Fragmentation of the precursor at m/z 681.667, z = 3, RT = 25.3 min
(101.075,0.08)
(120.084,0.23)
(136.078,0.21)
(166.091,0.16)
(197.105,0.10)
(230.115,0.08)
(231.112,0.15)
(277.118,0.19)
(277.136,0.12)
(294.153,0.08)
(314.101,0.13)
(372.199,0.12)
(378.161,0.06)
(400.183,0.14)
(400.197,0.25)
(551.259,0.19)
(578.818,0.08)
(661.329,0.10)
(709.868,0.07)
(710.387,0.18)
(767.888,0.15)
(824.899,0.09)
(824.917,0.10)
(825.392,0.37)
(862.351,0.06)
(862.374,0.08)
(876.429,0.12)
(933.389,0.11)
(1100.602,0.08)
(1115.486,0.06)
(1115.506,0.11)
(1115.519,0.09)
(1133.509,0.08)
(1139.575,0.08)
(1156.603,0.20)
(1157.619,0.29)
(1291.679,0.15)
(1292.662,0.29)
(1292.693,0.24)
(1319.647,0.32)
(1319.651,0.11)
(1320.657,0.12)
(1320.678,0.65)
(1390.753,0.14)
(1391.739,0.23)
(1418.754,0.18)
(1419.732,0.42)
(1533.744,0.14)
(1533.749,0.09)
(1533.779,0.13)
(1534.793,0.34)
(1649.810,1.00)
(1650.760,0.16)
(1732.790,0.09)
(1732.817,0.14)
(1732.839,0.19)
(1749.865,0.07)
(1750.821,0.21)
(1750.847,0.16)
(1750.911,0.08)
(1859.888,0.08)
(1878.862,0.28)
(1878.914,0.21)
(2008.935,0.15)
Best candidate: GRGEPRFISVGYVDDTQF, probability 90%
Formula: C91H135N25O29 | Explained intensity: 20% | Bonds covered: 7 of 17 | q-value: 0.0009 | Order not fixed by the main ion series: G1-G3, P5-G11, Y12-V13, Q17-F18
Identified fragments:
b3(2+)	136.078
b2-17	197.105
y2-17	277.118
a4	372.199
y3-17	378.161
b4	400.197
b11(2+)	578.818
b13(2+)	709.868
b15(2+)	824.899
b11-17	1139.575
b11	1156.603
a13	1390.753
b13	1418.754
b14	1533.779
b16-17	1732.839
b16	1749.865
b17-18	1859.888

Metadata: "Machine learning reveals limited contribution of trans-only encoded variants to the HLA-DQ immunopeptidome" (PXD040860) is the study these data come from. Source species: Homo sapiens. Sample conditions: run type: fraction series; strain: IHW09084; material: HLA-homozygous B lymphoblastoid cells; medium: RPMI with 15% fetal bovine serum and sodium pyruvate; extract: HLA-DQ-bound peptides (SPVL3 antibody affinity eluate); fraction: RP-HPLC fraction 23. Note that the peptides were measured with no protease digestion. Acquisition was done on TripleTOF 5600.